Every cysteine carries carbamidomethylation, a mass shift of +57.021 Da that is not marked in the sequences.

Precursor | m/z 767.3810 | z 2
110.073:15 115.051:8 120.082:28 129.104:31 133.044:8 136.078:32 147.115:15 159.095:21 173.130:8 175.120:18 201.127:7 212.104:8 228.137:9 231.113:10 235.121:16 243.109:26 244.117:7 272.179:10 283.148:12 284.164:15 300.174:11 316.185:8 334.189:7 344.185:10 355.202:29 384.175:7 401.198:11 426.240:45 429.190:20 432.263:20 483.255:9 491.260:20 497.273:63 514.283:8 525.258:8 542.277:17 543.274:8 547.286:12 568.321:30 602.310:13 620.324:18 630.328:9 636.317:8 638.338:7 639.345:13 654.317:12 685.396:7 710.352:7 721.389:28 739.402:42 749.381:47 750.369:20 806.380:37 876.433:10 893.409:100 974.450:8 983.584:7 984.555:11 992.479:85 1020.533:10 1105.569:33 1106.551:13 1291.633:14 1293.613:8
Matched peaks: 175.120 (y(1)); 432.263 (y(4)); 547.286 (y(5)); 806.380 (y(8)); 893.409 (y(9)); 992.479 (y(10)); 1105.569 (y(11)); 1291.633 (y(12)); 710.352 (y(13) 2+); 115.051 (b(2)); 243.109 (b(3)); 429.190 (b(4)); 542.277 (b(5)); 974.450 (y(10)-H2O); 525.258 (b(5)-NH3); 401.198 (a(4)); 514.283 (a(5)); 159.095 (imm W)
Potential peptides:
* GGQWLVSGSDDGSLR - 0.99
Theoretical neutral mass: 1532.7219 Da
Share of listed intensity explained: 37%
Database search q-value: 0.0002
Organism: Homo sapiens
Precursor neutral mass: 1532.747 Da
Specificity: one end was not made by the enzyme
Order not shown by the fragments: G8-D10, G12-L14

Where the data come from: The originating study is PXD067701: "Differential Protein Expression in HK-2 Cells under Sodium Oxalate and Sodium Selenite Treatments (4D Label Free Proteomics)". The analysed material came from Homo sapiens. Sample details: strain: HK-2; material: cells. The protease used was trypsin. Instrument and fragmentation method: Q Exactive, HCD.